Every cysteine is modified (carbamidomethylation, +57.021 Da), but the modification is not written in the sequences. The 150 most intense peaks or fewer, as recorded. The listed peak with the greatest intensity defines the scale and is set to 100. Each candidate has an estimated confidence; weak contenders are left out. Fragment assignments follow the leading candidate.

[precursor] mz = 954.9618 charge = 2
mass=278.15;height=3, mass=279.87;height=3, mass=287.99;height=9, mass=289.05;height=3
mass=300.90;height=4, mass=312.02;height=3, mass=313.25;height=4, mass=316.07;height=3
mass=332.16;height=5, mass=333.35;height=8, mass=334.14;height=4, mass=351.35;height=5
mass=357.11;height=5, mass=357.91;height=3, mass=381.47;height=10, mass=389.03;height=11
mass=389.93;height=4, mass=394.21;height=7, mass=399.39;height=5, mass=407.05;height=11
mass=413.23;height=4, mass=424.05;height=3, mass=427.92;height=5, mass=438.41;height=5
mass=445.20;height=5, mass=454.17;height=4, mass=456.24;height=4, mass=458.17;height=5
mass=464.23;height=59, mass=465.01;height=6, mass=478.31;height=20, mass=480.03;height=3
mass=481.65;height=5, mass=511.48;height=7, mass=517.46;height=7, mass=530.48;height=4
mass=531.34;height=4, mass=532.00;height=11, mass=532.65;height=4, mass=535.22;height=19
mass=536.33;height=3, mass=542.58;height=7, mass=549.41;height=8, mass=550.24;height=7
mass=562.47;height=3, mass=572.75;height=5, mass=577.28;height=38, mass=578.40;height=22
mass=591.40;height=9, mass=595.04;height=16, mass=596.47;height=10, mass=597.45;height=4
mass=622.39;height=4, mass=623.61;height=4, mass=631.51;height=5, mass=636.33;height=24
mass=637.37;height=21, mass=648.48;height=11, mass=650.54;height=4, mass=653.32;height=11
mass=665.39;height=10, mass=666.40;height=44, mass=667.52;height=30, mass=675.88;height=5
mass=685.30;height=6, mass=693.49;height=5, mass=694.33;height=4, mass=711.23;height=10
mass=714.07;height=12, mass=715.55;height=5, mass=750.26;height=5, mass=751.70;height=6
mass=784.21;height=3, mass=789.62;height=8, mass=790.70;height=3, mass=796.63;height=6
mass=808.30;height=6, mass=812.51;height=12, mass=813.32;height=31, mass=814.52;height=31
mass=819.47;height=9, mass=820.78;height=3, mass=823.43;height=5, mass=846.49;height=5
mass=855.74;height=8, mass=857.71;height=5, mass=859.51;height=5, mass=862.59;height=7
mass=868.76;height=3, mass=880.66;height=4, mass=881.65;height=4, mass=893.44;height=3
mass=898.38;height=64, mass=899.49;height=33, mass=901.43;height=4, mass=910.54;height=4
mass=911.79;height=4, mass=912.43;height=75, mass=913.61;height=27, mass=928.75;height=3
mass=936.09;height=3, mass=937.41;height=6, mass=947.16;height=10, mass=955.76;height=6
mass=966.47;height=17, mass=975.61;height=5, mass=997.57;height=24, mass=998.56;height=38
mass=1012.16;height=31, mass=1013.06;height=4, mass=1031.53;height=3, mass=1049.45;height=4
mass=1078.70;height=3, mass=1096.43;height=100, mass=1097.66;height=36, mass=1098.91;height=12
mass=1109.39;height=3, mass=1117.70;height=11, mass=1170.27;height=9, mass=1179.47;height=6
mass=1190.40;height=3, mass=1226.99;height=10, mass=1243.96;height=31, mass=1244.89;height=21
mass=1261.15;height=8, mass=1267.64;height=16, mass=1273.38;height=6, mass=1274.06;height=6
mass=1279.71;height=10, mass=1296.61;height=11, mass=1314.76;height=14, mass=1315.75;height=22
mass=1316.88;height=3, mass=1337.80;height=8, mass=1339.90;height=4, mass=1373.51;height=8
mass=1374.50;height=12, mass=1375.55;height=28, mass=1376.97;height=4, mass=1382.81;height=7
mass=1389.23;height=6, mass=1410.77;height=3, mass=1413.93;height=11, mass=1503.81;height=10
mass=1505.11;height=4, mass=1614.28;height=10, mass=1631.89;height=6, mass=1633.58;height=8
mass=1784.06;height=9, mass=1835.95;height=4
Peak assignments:
278.15	y2
407.05	y3
478.31	y4
535.22	y5
636.33	y6
898.38	y8
997.57	y9
1096.43	y10
1243.96	y11
1314.76	y12
595.04	b6
666.40	b7
813.32	b8
912.43	b9
1374.50	b13
1631.89	b16
1296.61	y12-H2O
1410.77	y13-NH3
464.23	b5-H2O
577.28	b6-H2O
648.48	b7-H2O
454.17	a5
536.33	y5 isotope
899.49	y8 isotope
913.61	b9 isotope
1244.89	y11 isotope
Top hit: (-17.03)-QPDGTIAFVVDFTGAEMK (0.99)
Mods: cyclisation to pyroglutamate on the N-terminus
Formula: C86H129N19O28S
Theoretical neutral mass: 1907.8975 Da
Error: +6.0 ppm
Source protein: Glucans biosynthesis protein G (mdoG, P67556)
Taxon: Escherichia coli
Neutral mass: 1907.909 Da
Order not shown by the fragments: Q1-I6, D11-F12, M17-K18

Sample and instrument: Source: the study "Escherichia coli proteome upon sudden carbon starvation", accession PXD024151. The sample material stems from Escherichia coli. Recorded for this sample: material: cells. The protein sample was treated with trypsin for digestion. The instrument in this experiment was LTQ Orbitrap Elite; ions were fragmented by CID. The fragment scans are low resolution (about ±0.5 m/z).